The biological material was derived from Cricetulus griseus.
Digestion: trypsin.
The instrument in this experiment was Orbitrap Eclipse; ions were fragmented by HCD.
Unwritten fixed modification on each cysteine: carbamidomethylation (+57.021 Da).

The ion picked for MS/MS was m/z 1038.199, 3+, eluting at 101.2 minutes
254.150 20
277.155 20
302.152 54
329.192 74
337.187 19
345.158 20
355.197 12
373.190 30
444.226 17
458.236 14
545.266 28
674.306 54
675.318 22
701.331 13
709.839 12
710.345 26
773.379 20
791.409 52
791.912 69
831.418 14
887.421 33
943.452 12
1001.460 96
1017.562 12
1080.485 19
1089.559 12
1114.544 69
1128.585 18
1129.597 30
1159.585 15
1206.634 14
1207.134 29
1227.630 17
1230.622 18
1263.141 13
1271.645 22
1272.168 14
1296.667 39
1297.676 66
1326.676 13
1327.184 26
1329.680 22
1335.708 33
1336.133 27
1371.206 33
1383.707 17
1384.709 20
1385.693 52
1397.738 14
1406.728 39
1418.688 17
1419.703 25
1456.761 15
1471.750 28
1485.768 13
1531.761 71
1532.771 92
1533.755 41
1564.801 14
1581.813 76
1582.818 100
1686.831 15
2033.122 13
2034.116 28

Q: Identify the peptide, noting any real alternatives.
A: MAVAAQEGNAHPLGALPVGTLINNVESEPGR (confident, 99%)

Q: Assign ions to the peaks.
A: 254.150 [internal-PVG] | 302.152 [b3] | 329.192 [y3] | 355.197 [internal-PVGT] | 373.190 [b4] | 444.226 [b5] | 458.236 [y4] | 545.266 [y5] | 674.306 [y6] | 701.331 [b7] | 709.839 [b15(2+)] | 773.379 [y7] | 791.409 [y15(2+)] | 791.912 [y15(2+)+i] | 887.421 [y8] | 1001.460 [y9] | 1080.485 [b11] | 1114.544 [y10] | 1206.634 [y24(2+)] | 1207.134 [y24(2+)+i] | 1227.630 [y11] | 1326.676 [y26-NH3(2+)] | 1327.184 [y26-NH3(2+)+i] | 1383.707 [b28-H2O(2+)] | 1385.693 [y13] | 1418.688 [b15] | 1419.703 [b15+i] | 1531.761 [b16] | 1532.771 [b16+i] | 1564.801 [y15-NH3] | 1581.813 [y15] | 1582.818 [y15+i] | 2033.122 [y20] | 2034.116 [y20+i]